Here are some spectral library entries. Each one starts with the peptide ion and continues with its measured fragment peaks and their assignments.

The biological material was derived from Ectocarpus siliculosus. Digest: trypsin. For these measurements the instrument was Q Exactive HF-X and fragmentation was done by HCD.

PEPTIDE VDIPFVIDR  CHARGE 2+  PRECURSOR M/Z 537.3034
81.071	77
82.933	26
84.045	22
84.082	144
86.091	17
86.097	999 <imm. L/I>
95.086	18
102.056	36
102.092	40
110.072	41
114.566	22
116.983	30
120.081	221 <imm. F>
123.117	304
126.056	18
129.103	131
136.076	45
138.128	255
143.094	120
145.049	53
147.113	46
149.045	80
166.159	22
167.056	158
169.098	30
174.006	23
175.119	187 <y1>
178.054	31
183.150	35
184.134	76
187.108	65 <a2>
199.182	23
201.124	23
202.108	392
210.026	66
211.145	46
213.087	25
215.103	216 <b2>
215.139	168
216.123	34
217.134	129
219.150	27
223.065	34
227.139	23
228.124	21
239.095	35
243.134	201
245.127	112
245.151	29
260.197	73
281.052	83
284.186	107
284.684	141
299.023	18
299.062	450
301.060	74
302.270	42
324.219	28
325.723	35
326.172	27 <int. DIP>
327.230	26
328.186	17 <b3>
342.213	40
344.199	45 <int. PFV>
344.978	33
345.977	42
346.149	25
359.027	30
360.030	54
367.261	32
373.714	380 <y6++>
384.734	45
403.231	70 <y3>
415.036	69
416.038	209
425.773	26
426.275	35
430.255	23 <y7++>
439.319	78
457.332	18
472.278	97
485.287	87
502.298	149 <y4>
504.110	44
526.327	29
528.328	21
567.362	32
572.304	20 <b5>
585.367	21
649.367	176 <y5>
682.415	57
683.416	87
685.392	27
729.407	22
746.421	687 <y6>
829.477	29
830.491	56
831.483	18
859.507	46 <y7>
974.527	35 <y8>
Probability correct: 99%

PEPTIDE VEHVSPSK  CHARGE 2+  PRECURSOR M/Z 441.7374
70.066	626 <imm. P>
70.070	17
72.082	167 <imm. V>
74.061	18
84.045	19 <imm. E-H2O>
84.082	124 <imm. K-NH3>
87.056	88
102.056	60 <imm. E>
110.072	151 <imm. H>
112.087	21
113.072	18
129.103	287 <y1-H2O>
130.087	91 <y1-NH3>
131.082	999
140.144	33
141.103	251
143.118	99
147.113	170 <y1>
159.077	423
169.098	195
173.092	36
175.119	293
184.170	42
185.093	32
199.107	19
201.124	159 <a2>
203.118	18
209.140	30
215.786	17
215.812	36
216.135	26 <y2-H2O>
226.120	17
229.119	70 <b2>
234.145	44 <y2>
237.135	68
249.098	44
255.146	30
259.177	45
267.115	119
270.145	21
271.214	17
272.172	20
293.021	18
294.183	22
295.109	50
302.274	19
318.678	28 <y6-H2O++>
324.166	37 <int. HVS>
327.683	465 <y6++>
331.197	110 <y3>
340.724	19
341.245	63
348.171	32 <b3-H2O>
354.628	19
366.178	142 <b3>
377.219	128
382.232	90
382.565	103
382.897	36
383.196	88 <y7-H2O++>
387.901	52
388.235	398
388.292	18
388.569	386
388.903	98
392.204	97 <y7++>
400.219	19 <y4-H2O>
409.231	125
418.232	126 <y4>
418.768	18
424.221	21
432.734	21 <precursor-H2O++>
446.778	29
447.279	94
465.246	39 <b4>
467.785	19
482.186	24
488.800	28
494.792	21
497.302	126
497.803	420
508.252	20
517.296	91 <y5>
524.319	56
524.814	58
532.821	96
533.219	43
533.321	452
537.328	38
538.326	43
552.279	34 <b5>
572.845	41
573.346	46
581.342	50
581.848	355
597.210	46
654.362	72 <y6>
662.258	67
679.440	17
726.249	45
Probability correct: 99%